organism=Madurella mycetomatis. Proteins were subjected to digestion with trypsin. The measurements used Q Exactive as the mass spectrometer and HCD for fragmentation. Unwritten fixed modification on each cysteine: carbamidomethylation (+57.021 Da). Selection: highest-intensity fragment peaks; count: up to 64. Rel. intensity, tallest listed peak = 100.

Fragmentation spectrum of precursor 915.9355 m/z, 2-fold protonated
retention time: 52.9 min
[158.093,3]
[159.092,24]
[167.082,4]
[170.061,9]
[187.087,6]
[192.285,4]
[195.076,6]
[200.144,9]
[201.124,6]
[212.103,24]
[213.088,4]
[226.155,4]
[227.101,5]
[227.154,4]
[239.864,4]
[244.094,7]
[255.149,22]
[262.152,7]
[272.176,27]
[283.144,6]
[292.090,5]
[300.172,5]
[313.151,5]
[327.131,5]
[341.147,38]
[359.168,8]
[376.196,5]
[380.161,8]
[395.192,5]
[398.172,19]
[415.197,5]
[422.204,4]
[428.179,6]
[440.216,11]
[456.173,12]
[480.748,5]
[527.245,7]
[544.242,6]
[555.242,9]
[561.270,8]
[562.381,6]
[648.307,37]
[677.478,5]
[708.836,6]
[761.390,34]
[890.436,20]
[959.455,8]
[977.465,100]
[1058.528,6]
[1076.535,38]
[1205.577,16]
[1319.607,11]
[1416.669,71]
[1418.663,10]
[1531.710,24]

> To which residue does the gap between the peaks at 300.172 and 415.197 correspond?
Difference 115.025, in line with aspartate (D) (residue mass 115.027).

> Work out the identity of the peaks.
977.47 → y9
1416.67 → y13
1076.54 → y10
341.15 → int(PNE)
648.31 → y6
761.39 → y7
272.18 → a2
1531.71 → y14
159.09 → imm. W
212.10 → int(PN)
890.44 → y8
1205.58 → y11
456.17 → int(DPNE)
440.22 → int(LDPN)
1319.61 → y12
561.27 → y5
359.17 → y3-NH3
959.46 → y9-H2O
527.25 → int(PNEVS)
262.15 → y2
244.09 → int(NE)
1058.53 → y10-H2O
708.84 → y13 2+
544.24 → y5-NH3
201.12 → int(IS)
376.20 → y3
327.13 → int(DPN)
415.20 → b3
300.17 → b2
213.09 → int(DP)
158.09 → y1-NH3

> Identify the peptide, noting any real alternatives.
WLDPNEVSEISNANSR
Match confidence: 99%
Alternative assignments: -

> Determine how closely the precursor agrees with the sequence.
The theoretical m/z is 915.9345, which gives an error of +1.1 ppm.